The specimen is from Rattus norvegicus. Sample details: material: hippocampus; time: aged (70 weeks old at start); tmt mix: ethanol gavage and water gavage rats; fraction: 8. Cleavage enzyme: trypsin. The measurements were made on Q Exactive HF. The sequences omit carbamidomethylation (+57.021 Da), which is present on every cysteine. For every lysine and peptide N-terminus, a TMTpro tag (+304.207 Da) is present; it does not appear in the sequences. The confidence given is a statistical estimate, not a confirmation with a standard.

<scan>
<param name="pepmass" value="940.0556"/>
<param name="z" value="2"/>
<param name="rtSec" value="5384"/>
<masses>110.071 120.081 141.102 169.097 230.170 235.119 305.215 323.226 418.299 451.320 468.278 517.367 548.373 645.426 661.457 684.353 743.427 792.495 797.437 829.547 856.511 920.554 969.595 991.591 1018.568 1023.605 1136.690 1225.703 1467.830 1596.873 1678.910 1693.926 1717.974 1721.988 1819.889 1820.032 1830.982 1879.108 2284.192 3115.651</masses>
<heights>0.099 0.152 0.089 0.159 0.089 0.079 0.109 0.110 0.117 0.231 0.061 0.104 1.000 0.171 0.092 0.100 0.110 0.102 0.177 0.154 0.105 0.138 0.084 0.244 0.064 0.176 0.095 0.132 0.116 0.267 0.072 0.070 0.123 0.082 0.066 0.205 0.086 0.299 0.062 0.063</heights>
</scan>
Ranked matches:
  YSELIILYEK 99%
Elemental formula: C77[13C]14H145N13[15N]4O24
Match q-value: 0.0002
Residues whose order the peaks leave open: S2-E3, Y8-E9
Assigned peaks: 305.215 [intact tag]; 451.320 [y1]; 468.278 [b1]; 684.353 [b3]; 743.427 [y3]; 797.437 [b4]; 856.511 [y4]; 969.595 [y5]; 1023.605 [b6]; 1136.690 [b7]; 1879.108 [p]